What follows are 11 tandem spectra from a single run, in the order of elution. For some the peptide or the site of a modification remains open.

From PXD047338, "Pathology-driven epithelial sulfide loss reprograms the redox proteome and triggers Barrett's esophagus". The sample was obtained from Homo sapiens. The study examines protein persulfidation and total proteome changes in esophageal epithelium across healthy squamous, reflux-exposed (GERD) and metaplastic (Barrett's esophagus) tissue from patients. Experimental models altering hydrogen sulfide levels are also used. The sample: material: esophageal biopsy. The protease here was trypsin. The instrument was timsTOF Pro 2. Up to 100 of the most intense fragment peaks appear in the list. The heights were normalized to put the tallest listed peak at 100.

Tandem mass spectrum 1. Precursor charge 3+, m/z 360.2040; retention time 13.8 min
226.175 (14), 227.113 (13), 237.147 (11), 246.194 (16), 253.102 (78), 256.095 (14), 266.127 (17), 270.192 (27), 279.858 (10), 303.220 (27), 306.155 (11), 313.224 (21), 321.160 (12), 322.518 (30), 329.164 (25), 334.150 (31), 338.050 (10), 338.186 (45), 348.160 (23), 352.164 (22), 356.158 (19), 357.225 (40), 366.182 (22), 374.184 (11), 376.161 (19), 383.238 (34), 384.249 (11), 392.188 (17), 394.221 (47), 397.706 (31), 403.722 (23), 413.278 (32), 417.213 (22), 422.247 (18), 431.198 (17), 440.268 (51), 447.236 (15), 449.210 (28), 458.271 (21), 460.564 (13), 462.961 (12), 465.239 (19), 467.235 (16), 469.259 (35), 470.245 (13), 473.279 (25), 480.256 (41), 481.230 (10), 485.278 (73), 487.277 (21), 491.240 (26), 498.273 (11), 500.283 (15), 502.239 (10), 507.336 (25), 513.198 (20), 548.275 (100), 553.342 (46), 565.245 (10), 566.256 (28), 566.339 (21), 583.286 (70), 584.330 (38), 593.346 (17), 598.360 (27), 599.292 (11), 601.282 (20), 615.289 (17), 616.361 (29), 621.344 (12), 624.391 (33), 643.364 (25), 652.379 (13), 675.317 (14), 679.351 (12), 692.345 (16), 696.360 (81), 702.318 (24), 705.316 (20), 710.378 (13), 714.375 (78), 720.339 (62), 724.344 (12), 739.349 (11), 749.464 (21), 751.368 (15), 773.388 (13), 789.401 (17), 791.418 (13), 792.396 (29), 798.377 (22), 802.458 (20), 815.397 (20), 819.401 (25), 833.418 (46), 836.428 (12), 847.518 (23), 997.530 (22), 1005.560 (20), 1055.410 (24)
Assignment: LRSEID(-h2o)HVK
ID confidence: 0.35
Also possible: -
Ions assigned:
270.19 → b2
357.23 → b3
383.24 → y3
417.21 → b7 2+
480.26 → y4
593.35 → y5
679.35 → b6-NH3
696.36 → b6
791.42 → y7-H2O
792.40 → y7-NH3
833.42 → b7

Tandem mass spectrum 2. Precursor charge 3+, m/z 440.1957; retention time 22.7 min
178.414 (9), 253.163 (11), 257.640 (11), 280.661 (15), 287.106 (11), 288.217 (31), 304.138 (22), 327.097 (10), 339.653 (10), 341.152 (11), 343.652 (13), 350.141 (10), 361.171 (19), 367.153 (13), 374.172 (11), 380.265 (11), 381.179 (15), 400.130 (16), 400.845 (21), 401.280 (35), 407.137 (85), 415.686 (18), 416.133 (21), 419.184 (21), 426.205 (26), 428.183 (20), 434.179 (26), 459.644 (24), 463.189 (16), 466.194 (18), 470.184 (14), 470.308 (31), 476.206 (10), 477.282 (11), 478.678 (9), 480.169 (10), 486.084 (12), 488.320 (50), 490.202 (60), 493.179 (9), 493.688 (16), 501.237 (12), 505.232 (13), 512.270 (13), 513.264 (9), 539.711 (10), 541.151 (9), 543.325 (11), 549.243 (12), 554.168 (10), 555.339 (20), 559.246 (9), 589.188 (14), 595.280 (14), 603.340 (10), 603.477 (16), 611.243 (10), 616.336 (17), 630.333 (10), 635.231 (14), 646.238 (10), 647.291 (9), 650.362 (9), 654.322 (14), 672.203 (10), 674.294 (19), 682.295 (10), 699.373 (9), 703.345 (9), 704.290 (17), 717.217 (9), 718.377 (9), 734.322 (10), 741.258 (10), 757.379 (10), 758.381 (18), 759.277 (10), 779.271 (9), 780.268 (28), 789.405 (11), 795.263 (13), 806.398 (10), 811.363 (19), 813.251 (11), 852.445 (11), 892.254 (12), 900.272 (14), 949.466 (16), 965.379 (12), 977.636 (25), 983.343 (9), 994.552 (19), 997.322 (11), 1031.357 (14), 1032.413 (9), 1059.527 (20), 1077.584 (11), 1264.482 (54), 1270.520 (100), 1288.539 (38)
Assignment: RM(ox)GESDDSILR plus an aluminium ion in place of three protons (+23.958 Da), site not determined
ID confidence: 0.90
Also possible: -
Ions assigned:
304.14 → b2
361.17 → b3
401.28 → y3
416.13 → b7 2+
426.21 → b4-CH4SO
434.18 → prec-H2O 3+
459.64 → b8 2+
470.31 → y4-H2O
488.32 → y4
490.20 → b4
603.34 → y5
811.36 → y7-H2O
813.25 → b7-H2O
900.27 → b8-H2O
1031.36 → b9

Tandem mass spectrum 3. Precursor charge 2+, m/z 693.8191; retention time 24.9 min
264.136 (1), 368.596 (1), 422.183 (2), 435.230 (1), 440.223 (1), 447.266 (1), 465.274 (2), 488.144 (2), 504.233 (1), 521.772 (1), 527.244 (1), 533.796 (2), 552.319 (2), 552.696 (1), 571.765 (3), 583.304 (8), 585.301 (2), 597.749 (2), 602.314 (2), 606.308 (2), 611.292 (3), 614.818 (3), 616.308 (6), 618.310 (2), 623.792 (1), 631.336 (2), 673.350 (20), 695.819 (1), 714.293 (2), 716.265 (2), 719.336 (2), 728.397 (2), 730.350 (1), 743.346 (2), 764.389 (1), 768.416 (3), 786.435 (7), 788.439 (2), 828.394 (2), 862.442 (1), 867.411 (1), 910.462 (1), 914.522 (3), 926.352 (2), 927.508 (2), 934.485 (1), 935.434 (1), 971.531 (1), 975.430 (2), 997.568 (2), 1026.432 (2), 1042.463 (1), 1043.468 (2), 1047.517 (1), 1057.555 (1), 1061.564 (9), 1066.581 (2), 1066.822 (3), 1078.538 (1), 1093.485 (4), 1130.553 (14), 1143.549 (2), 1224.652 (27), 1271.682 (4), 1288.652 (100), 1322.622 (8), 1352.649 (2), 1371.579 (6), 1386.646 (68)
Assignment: S(ph)ASM(ox)KLPDNTVK
ID confidence: 0.80
Also possible: SAS(ph)M(ox)KLPDNTVK, probability 0.05
The fragments leave the site open.
Ions assigned, assuming the first:
616.31 → b6-H3PO4
673.35 → y6
714.29 → b6
768.42 → y7-H2O
786.44 → y7
828.39 → b8-H3PO4
914.52 → y8
926.35 → b8
997.57 → y9-CH4SO
1043.47 → b10-H3PO4
1061.56 → y9

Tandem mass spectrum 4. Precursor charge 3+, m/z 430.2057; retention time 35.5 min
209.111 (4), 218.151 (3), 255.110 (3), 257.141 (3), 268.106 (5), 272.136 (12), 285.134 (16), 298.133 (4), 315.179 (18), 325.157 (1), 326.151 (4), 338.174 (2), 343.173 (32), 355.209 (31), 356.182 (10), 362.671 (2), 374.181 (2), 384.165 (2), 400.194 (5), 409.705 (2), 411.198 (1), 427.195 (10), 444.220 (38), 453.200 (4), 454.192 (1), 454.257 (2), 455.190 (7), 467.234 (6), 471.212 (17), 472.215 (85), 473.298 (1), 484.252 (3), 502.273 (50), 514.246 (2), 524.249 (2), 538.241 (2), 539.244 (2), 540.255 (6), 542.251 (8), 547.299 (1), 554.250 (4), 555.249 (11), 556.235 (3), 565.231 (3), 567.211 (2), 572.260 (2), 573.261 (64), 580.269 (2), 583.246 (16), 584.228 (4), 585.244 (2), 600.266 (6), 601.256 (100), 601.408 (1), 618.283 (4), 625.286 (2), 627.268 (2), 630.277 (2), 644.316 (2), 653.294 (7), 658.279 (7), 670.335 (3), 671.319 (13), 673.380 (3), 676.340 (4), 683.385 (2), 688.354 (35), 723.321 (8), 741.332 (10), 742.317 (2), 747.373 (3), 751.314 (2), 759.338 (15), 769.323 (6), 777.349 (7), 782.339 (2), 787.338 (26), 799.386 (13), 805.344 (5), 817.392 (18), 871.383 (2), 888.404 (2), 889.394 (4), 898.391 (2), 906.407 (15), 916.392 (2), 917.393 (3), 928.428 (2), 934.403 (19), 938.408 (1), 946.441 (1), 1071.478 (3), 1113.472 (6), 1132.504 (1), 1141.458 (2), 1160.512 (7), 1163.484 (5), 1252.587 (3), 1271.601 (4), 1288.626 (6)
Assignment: no peptide assigned

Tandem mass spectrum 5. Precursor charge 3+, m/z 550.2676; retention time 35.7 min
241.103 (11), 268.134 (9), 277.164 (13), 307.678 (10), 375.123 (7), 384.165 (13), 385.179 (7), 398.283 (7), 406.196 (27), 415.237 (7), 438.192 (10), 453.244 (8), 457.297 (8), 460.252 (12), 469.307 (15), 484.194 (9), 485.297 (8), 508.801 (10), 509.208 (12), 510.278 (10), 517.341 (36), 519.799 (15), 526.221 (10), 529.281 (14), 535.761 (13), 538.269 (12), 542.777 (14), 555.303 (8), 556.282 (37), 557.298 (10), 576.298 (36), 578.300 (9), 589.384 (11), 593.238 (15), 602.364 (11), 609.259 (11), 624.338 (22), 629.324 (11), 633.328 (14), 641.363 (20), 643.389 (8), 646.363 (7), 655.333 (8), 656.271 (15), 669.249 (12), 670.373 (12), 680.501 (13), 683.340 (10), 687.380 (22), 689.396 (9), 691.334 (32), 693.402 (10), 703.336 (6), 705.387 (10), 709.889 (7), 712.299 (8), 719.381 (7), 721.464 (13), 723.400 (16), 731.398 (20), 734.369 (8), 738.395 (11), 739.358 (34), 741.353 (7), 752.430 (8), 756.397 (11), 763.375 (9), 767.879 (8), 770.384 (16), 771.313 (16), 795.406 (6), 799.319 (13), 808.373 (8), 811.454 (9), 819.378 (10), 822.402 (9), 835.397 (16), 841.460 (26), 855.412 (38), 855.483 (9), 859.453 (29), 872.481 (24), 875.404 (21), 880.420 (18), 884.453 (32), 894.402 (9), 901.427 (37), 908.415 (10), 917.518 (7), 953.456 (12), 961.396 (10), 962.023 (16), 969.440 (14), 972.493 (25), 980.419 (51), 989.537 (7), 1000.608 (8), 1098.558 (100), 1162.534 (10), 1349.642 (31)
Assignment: NRPTSISW(ox)DGLDSGK
ID confidence: 0.90
Also possible: -
PTMs: oxidation on W8
Ions assigned:
406.20 → y4
438.19 → y8-H2O 2+
538.27 → b5-H2O
556.28 → b5
576.30 → y6
691.33 → y7
738.40 → b7-H2O
756.40 → b7
767.88 → y14 2+
980.42 → y9
1162.53 → y11-H2O

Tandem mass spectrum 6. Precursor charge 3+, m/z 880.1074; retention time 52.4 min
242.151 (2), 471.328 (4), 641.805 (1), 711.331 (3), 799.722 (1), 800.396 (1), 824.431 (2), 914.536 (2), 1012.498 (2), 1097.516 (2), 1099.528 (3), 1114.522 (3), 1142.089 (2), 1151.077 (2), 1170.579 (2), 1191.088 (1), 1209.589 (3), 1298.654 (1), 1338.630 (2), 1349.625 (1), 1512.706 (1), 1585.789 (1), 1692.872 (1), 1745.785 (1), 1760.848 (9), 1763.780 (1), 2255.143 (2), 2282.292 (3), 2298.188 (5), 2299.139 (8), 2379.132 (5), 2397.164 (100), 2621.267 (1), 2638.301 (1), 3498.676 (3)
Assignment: LQPGGSLNANTSNTIASTSATT(ph)PVKK
ID confidence: 0.70
Also possible: LQPGGSLNANTSNTIASTSAT(ph)TPVKK, probability 0.15
The fragments leave the site open.
Ions assigned, assuming the first:
242.15 → b2
471.33 → y4
799.72 → y24 3+
824.43 → y7
914.54 → y9-H3PO4
1012.50 → y9
1099.53 → y10
1170.58 → y11
1338.63 → b14-NH3
1585.79 → y15
2379.13 → y24-H2O
2397.16 → y24
2638.30 → prec

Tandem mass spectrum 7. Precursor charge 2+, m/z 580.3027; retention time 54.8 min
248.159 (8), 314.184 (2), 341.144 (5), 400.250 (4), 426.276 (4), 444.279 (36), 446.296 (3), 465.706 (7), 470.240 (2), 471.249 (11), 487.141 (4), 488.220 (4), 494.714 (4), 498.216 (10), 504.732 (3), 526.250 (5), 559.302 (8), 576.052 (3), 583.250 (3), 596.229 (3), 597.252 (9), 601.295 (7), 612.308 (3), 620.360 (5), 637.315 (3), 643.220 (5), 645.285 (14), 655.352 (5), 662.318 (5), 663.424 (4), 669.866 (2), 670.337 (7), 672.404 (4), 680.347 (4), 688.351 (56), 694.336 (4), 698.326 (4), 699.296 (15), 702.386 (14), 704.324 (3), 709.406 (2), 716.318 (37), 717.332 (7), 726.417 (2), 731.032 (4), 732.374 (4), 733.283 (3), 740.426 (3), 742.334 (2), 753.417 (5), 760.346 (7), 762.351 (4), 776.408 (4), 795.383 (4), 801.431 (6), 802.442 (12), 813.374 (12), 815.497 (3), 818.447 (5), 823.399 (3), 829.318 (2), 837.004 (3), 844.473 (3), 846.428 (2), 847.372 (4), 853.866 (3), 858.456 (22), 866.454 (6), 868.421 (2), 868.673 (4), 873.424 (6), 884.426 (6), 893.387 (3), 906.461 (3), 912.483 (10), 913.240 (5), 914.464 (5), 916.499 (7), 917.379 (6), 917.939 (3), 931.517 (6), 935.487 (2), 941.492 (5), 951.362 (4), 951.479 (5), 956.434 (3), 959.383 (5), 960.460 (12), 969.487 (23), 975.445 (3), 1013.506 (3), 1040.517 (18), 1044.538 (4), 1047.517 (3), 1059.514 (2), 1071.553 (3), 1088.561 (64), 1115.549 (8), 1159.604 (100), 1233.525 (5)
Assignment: AFT(-h2o)GIEDPVTK
ID confidence: 0.90
Also possible: -
PTMs: dehydration on T3
Ions assigned:
248.16 → y2
426.28 → y4-H2O
444.28 → y4
471.25 → y9 2+
559.30 → y5
601.30 → b6
670.34 → y6-H2O
688.35 → y6
716.32 → b7
801.43 → y7
813.37 → b8
858.46 → y8
941.49 → y9
1013.51 → b10
1088.56 → y10

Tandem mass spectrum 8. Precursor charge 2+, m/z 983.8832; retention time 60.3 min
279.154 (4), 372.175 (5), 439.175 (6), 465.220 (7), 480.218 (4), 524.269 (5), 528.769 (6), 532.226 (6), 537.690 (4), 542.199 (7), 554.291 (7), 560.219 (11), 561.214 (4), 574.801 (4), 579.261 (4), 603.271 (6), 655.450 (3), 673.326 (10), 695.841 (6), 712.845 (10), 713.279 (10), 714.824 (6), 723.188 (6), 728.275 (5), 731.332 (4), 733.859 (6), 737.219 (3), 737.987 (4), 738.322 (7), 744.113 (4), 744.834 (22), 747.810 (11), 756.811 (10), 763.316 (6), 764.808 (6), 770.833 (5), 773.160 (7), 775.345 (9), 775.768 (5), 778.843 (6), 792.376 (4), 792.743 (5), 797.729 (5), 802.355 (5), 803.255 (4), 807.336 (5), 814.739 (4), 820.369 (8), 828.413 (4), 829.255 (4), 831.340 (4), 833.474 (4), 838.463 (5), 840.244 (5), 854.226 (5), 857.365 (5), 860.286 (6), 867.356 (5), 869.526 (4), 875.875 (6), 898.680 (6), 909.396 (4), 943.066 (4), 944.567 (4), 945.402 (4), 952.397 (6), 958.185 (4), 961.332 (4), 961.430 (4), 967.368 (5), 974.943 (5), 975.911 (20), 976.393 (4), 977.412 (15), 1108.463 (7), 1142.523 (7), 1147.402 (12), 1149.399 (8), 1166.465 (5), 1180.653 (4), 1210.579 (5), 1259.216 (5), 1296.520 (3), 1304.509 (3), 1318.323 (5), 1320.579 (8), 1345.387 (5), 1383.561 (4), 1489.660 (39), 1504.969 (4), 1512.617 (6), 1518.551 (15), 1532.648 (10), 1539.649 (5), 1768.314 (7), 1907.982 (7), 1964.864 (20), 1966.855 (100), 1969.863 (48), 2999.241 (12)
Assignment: TEAEELFGETM(ox)EM(diox)MDR
ID confidence: 0.15
Also possible: TEAEELFGETM(ox)EMM(diox)DR, probability 0.15; TEAEELFGETMEM(diox)M(ox)DR, probability 0.05
The fragments leave the site open.
Ions assigned, assuming the first:
532.23 → a5
542.20 → b5-H2O
560.22 → b5
792.38 → a7
802.36 → b7-H2O
820.37 → b7
860.29 → y6
961.33 → y7
1147.40 → y9
1383.56 → b12

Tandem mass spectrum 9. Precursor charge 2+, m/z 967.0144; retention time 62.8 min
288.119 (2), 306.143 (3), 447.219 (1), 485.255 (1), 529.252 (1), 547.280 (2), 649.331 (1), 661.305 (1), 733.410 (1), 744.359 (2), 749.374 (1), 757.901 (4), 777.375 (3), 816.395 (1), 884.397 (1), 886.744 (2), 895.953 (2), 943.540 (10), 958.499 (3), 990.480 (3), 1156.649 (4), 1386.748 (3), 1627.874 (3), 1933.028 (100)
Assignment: AAYLQETGK(fo)PLDETLKK
ID confidence: 0.40
Also possible: -
Ions assigned:
288.12 → internal-ETG
306.14 → b3
547.28 → b5
649.33 → b12-H2O 2+
733.41 → y6
749.37 → a7
757.90 → y13 2+
777.38 → b7
816.40 → b8-H2O
943.54 → y8
958.50 → prec-NH3 2+
990.48 → b9
1156.65 → y10
1386.75 → y12
1627.87 → y14

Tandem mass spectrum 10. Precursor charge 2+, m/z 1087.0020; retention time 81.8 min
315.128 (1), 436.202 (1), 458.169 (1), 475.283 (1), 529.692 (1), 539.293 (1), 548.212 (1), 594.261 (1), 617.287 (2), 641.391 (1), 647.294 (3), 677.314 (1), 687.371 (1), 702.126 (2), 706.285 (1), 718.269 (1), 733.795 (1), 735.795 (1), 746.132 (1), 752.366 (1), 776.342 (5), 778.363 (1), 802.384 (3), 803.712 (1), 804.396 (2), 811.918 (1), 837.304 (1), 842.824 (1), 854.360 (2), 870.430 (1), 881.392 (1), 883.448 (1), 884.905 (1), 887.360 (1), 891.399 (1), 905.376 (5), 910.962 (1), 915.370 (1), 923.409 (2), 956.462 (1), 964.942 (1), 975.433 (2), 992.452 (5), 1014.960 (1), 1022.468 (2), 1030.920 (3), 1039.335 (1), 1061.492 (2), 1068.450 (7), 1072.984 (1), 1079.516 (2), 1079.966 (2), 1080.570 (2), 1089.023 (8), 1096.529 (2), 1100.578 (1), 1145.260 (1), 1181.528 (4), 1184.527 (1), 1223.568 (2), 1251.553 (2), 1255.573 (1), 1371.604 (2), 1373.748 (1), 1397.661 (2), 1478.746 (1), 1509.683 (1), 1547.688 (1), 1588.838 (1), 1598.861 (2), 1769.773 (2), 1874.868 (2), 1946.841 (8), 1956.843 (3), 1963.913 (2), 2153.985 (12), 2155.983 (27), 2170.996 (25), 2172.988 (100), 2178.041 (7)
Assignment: LLTETEDW(kyn)LYEEGEDQAK
ID confidence: 0.40
Also possible: -
Ions assigned:
647.29 → y6
677.31 → y11-H2O 2+
776.34 → y7
802.38 → b7
887.36 → y8-H2O
905.38 → y8
992.45 → b8
1068.45 → y9
1181.53 → y10
1371.60 → y11
1397.66 → b11
1946.84 → y16
2172.99 → prec

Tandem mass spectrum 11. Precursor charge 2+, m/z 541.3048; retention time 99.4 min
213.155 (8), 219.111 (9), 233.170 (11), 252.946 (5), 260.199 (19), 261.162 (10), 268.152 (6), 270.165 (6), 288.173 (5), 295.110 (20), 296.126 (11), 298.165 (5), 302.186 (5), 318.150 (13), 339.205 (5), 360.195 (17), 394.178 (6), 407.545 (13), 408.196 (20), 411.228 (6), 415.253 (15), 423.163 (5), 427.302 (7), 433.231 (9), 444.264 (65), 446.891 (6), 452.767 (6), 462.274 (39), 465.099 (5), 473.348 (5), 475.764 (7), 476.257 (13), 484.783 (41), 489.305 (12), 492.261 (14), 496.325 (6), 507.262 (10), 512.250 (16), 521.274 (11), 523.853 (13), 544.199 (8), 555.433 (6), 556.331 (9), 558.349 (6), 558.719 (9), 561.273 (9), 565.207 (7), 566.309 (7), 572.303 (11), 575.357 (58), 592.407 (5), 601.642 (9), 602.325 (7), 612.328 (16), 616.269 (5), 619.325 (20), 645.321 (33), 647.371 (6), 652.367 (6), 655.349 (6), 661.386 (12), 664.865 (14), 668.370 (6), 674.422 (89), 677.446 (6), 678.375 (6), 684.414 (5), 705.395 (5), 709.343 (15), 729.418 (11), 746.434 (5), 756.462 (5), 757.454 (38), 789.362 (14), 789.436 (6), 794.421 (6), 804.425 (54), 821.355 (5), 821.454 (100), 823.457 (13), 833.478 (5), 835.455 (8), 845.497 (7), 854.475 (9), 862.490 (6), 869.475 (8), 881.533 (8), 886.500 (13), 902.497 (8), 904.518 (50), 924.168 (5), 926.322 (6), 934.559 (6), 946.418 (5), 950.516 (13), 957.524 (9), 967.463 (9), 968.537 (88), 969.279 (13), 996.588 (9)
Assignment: LFM(ox)VLW(ox)LK
ID confidence: 0.90
Also possible: -
PTMs: oxidation on M3 and oxidation on W6
Ions assigned:
260.20 → y2
261.16 → b2
360.20 → internal-M(ox)VL
394.18 → internal-FM(ox)V
408.20 → b3
411.23 → y6 2+
444.26 → y3-H2O
462.27 → y3
476.26 → y7-NH3 2+
507.26 → b4
575.36 → y4
674.42 → y5
804.43 → b6-H2O
821.45 → y6
968.54 → y7